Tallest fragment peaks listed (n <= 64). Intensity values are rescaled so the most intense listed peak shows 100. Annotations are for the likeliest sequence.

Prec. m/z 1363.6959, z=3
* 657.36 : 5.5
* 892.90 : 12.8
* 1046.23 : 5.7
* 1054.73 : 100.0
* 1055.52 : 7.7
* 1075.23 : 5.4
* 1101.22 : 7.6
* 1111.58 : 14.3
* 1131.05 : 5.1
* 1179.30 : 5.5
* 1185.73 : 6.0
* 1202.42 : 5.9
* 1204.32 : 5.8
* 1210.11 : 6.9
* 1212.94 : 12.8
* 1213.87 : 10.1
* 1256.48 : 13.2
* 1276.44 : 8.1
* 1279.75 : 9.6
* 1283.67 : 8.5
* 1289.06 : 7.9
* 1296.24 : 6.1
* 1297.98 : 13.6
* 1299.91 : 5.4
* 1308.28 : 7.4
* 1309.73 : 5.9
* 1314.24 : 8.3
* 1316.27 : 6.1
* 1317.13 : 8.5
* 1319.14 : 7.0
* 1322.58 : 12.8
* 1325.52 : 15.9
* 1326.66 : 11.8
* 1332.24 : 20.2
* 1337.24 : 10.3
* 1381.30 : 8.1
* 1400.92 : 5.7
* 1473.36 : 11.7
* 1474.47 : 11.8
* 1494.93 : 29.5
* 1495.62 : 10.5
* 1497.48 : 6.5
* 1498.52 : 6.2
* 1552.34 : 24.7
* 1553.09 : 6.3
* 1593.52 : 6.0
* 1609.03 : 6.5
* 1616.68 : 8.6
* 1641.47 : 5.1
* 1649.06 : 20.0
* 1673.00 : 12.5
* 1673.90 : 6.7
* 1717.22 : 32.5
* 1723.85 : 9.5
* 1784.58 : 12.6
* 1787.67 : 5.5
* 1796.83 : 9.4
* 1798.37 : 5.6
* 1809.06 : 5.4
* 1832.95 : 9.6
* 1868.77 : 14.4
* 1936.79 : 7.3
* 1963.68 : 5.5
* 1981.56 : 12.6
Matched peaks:
mz,ion
1054.73,y(17)++
1717.22,y(30)++
1494.93,y(26)++
1552.34,y(27)++
1325.52,y(23)++
1868.77,b(18)
1111.58,y(18)++
892.90,y(14)++
1981.56,b(19)
1784.58,y(14)
1673.00,y(29)++
1796.83,y(31)++
1616.68,y(28)++
1317.13,y(23)-NH3++ or y(23)-H2O++
1101.22,b(10)
657.36,b(6)
1787.67,y(31)-H2O++
Peptide call: LQIAAC[Carbamidomethyl]SNQDPLQGTTGLIPLLGIDVWEHAYYLQYK
Confidence: fairly high
Could also be: none close
PTMs: carbamidomethylation on C6
Formula: C187H286N46O55S
Matched intensity: 45%
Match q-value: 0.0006

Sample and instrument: Peptides were generated by digestion with trypsin. The fragments were produced by CID. Fragments were measured at unit resolution, so match them within 0.5 m/z.